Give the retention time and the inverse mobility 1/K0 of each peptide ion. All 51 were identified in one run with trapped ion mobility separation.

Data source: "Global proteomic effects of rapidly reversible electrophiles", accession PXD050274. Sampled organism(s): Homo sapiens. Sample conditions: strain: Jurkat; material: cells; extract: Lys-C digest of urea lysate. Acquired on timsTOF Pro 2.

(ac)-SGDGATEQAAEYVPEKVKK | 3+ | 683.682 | 25.1 min | 0.894
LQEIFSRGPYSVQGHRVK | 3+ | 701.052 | 24.6 min | 0.931
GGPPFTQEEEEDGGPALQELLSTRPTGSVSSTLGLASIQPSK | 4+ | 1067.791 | 45.1 min | 1.242
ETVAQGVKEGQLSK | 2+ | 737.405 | 18.9 min | 1.039
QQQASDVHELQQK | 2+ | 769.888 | 16.0 min | 1.035
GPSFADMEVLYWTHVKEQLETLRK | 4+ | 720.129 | 44.9 min | 0.947
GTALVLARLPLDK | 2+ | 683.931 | 35.2 min | 1.024
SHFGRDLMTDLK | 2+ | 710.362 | 26.5 min | 1.022
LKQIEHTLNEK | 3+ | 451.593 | 16.6 min | 0.786
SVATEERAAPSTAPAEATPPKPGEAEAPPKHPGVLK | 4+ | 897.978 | 22.0 min | 1.112
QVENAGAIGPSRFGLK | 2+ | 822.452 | 28.3 min | 1.099
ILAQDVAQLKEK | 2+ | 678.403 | 25.2 min | 1.025
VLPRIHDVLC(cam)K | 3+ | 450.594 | 26.5 min | 0.744
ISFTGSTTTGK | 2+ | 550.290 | 22.6 min | 0.878
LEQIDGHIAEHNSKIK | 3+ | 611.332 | 19.2 min | 0.873
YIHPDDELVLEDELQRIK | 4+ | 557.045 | 37.1 min | 0.869
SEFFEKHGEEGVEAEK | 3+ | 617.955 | 21.0 min | 0.883
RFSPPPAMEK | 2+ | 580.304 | 21.1 min | 0.893
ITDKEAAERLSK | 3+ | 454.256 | 16.6 min | 0.784
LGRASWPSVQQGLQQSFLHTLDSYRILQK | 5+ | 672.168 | 44.1 min | 0.917
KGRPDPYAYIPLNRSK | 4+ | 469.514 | 25.8 min | 0.797
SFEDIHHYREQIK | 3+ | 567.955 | 21.6 min | 0.835
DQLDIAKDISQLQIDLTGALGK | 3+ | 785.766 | 54.2 min | 1.025
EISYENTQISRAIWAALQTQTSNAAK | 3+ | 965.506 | 45.1 min | 1.146
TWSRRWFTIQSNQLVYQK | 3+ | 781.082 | 33.4 min | 0.939
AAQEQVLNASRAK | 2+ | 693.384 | 17.5 min | 1.024
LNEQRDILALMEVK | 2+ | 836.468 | 38.5 min | 1.111
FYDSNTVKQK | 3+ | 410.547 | 16.5 min | 0.754
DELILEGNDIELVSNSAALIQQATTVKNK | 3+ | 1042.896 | 48.3 min | 1.228
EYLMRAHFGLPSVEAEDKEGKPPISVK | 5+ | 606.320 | 31.7 min | 0.946
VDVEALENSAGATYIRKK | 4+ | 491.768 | 29.4 min | 0.773
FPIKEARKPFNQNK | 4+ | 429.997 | 18.8 min | 0.757
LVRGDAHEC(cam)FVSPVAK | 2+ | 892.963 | 22.7 min | 1.127
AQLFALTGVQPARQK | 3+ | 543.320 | 31.4 min | 0.878
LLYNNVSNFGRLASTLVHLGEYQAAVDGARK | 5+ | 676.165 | 46.2 min | 0.930
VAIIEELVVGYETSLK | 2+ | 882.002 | 52.1 min | 1.184
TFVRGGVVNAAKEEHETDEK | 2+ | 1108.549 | 18.8 min | 1.212
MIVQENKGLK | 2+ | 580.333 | 18.4 min | 0.944
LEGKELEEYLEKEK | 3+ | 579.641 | 29.3 min | 0.863
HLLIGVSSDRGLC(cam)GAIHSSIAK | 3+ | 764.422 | 29.6 min | 1.030
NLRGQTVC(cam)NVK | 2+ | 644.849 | 15.9 min | 0.939
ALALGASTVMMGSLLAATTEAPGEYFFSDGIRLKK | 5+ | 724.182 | 52.7 min | 0.941
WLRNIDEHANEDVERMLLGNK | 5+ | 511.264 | 35.7 min | 0.806
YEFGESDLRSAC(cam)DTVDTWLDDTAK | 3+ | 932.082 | 43.8 min | 1.004
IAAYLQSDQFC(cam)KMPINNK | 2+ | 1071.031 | 31.7 min | 1.231
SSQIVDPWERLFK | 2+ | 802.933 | 40.1 min | 1.087
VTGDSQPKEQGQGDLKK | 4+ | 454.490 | 12.7 min | 0.744
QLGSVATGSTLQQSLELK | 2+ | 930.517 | 35.1 min | 1.163
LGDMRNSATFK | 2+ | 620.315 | 21.1 min | 0.940
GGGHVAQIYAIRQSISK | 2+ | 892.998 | 25.6 min | 1.159
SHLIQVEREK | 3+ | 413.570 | 16.5 min | 0.739